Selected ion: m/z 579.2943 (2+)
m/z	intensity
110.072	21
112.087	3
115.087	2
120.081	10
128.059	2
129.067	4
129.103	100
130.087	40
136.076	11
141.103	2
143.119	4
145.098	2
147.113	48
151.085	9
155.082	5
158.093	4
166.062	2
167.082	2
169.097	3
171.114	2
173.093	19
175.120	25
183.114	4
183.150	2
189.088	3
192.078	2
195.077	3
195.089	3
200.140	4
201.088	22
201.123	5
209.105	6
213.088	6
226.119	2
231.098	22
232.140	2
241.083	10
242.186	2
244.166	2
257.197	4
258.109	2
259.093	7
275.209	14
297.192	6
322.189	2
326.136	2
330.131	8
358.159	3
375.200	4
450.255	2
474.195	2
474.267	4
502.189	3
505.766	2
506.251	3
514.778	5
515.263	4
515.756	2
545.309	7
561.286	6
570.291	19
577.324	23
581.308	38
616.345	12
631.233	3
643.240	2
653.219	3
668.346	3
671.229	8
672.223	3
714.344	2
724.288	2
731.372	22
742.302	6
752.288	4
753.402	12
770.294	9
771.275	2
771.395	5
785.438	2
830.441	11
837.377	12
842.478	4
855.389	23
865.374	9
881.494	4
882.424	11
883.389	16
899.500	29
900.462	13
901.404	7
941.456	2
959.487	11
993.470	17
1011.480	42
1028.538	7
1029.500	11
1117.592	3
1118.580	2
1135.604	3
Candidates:
1. EEGGFEVIKK, carrying a sodium ion in place of a proton (+21.982 Da) at an undetermined site	0.90
Neutral mass: 1156.574 Da
Ions assigned: 120.081 (imm(F)) | 129.103 (y_1-18) | 130.087 (y_1-17) | 147.113 (y_1) | 231.098 (a_2) | 241.083 (b_2-18) | 257.197 (y_2-18) | 259.093 (b_2) | 275.209 (y_2) | 450.255 (y_8^2+) | 502.189 (b_5-18) | 505.766 (y_9-18^2+) | 506.251 (b_9^2+) | 514.778 (y_9^2+) | 570.291 (p-18^2+) | 643.240 (a_6) | 653.219 (b_6-18) | 671.229 (b_6) | 742.302 (a_7) | 752.288 (b_7-18) | 770.294 (b_7) | 785.438 (y_6) | 842.478 (y_7) | 855.389 (a_8) | 865.374 (b_8-18) | 881.494 (y_8-18) | 883.389 (b_8) | 899.500 (y_8) | 993.470 (b_9-18) | 1011.480 (b_9) | 1028.538 (y_9)

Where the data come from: Enzyme: trypsin. Dissociation method: HCD.